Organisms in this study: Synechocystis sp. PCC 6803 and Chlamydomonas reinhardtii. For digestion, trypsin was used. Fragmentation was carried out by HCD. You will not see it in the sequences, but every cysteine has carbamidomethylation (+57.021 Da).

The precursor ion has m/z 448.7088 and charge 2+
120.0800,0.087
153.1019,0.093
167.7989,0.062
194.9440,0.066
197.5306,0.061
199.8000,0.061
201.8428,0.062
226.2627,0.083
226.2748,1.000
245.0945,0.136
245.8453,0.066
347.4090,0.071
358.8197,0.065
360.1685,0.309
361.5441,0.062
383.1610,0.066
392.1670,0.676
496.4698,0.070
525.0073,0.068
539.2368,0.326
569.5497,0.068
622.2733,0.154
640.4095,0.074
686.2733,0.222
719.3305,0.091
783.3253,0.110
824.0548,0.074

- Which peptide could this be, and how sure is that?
  LPM(ox)FGCR
Confidence in the match: 0.99

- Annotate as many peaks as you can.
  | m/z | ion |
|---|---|
| 120.0800 | imm F |
| 392.1670 | y_3 |
| 539.2368 | y_4 |
| 622.2733 | y_5-CH4SO |
| 686.2733 | y_5 |
| 719.3305 | y_6-CH4SO |
| 783.3253 | y_6 |

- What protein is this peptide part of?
  Ribulose bisphosphate carboxylase small subunit, chloroplastic 1 (RBCS1, P00873, Chlamydomonas reinhardtii), residues 123 to 129 (shared; other genes: 1).